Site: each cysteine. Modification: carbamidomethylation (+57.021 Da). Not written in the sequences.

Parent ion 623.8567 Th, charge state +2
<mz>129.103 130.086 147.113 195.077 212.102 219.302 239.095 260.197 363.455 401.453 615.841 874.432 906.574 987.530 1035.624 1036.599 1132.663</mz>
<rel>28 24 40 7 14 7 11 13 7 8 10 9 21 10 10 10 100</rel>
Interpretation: NPEYKEIILK
Confidence: 0.99
Formula: C58H95N13O17
Calculated mass: 1245.6969 Da
Matched intensity: 84%
Bonds covered: 6 of 9
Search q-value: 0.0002
Species: Flavobacterium johnsoniae
Measured neutral mass: 1245.699 Da
Residues whose order the peaks leave open: Y4-I7
Fragment annotation: 147.113 (y1 +K), 260.197 (y2 +L), 906.574 (y7), 1035.624 (y8 +E), 1132.663 (y9 +P), 212.102 (b2 +NP), 874.432 (b7), 987.530 (b8 +I), 129.103 (y1-H2O), 130.086 (y1-NH3), 195.077 (b2-NH3)

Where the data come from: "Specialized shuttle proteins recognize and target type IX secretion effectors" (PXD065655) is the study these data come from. Biological source: Flavobacterium johnsoniae. Conditions of this sample: strain: CJ1827 (streptomycin-resistant derivative of ATCC 17061); material: cell lysate; medium: Casitone Yeast Extract (CYE); extract: anti-GFP co-immunoprecipitation after DSSO cross-linking. The peptides come from proteins digested with trypsin. The experiment used Q Exactive Plus as its mass spectrometer. Charge deconvolution was applied to those fragments whose charge was readable.